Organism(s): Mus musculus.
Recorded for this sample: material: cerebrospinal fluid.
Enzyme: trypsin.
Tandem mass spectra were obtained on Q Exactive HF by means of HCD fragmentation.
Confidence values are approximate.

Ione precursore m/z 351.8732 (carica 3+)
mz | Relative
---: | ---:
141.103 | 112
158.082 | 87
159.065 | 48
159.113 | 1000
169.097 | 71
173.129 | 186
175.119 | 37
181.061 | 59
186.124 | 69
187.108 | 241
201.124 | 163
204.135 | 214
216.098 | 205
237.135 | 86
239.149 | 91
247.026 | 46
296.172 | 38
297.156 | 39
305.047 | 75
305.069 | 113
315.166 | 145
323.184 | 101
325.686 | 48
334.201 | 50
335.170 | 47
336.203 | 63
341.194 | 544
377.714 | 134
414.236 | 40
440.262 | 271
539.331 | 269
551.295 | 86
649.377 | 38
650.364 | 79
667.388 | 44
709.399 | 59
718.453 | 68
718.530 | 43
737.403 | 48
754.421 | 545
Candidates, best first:
* LSVSQVVHK(cam)	75%
Measured neutral mass: 1052.598 Da
Peak labels:
a2+ 173.129
y1-H2O+ 186.124
y1-NH3+ 187.108
b2+ 201.124
y1+ 204.135
int(SQ) 216.098
int(VH) 237.135
int(VSQ-H2O) 297.156
int(VSQ) 315.166
y2-H2O+ 323.184
y5-NH3++ 325.686
y5++ 334.201
int(VVH) 336.203
y2+ 341.194
y6++ 377.714
int(VSQV) 414.236
y3+ 440.262
y4+ 539.331
y5-NH3+ 650.364
y5+ 667.388
y6+ 754.421